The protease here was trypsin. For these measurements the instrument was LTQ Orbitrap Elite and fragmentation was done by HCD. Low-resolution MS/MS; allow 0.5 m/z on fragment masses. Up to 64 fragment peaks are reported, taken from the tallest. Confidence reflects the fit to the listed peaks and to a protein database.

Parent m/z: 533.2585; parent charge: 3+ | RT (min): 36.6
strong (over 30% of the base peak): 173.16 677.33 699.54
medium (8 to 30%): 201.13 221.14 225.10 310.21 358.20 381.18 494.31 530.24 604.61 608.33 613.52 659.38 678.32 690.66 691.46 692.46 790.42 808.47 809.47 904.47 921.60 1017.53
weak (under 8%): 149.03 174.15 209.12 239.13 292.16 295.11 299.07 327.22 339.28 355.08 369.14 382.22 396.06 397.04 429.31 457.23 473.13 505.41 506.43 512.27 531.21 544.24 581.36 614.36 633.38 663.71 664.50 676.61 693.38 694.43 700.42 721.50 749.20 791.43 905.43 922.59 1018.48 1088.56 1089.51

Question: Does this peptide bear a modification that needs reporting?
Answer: No, nothing to report.

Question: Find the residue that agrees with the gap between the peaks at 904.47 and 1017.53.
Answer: The gap is 113.06, which matches leucine or isoleucine (L/I), residue mass 113.08.

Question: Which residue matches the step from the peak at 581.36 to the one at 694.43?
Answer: That is a gap of 113.07, so it matches leucine or isoleucine (L/I) (residue mass 113.08).

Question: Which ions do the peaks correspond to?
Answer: {"y2+": 221.14, "y3+": 358.20, "y4+": 473.13, "y5+": 530.24, "y6+": 677.33, "y7+": 790.42, "y8+": 904.47, "y9+": 1017.53, "y10+": 1088.56, "y11++": 613.52, "y13++": 699.54, "b2+": 201.13, "b6+": 581.36, "b7+": 694.43, "b8+": 808.47, "b9+": 921.60, "y5-H2O+": 512.27, "y6-H2O+": 659.38, "a2+": 173.16, "y5+ isotope": 531.21, "y6+ isotope": 678.32, "b8+ isotope": 809.47, "y8+ isotope": 905.43, "b9+ isotope": 922.59, "y9+ isotope": 1018.48, "y10+ isotope": 1089.51}

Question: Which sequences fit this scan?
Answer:
- TVATHALNIFGDHSD [confident, 99%]

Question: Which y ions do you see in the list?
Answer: y2, y3, y4, y5, y6, y7, y8, y9, y10, y11 and y13.

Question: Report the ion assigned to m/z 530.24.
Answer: mz=530.24; ion=y5+; description=the last 5 residues (GDHSD), charge 1+

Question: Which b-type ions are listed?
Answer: b2, b6, b7, b8 and b9.

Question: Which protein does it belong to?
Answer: Pyruvate:ferredoxin oxidoreductase (Ccel_0016, B8I3S7, Ruminiclostridium cellulolyticum), residues 115 to 129.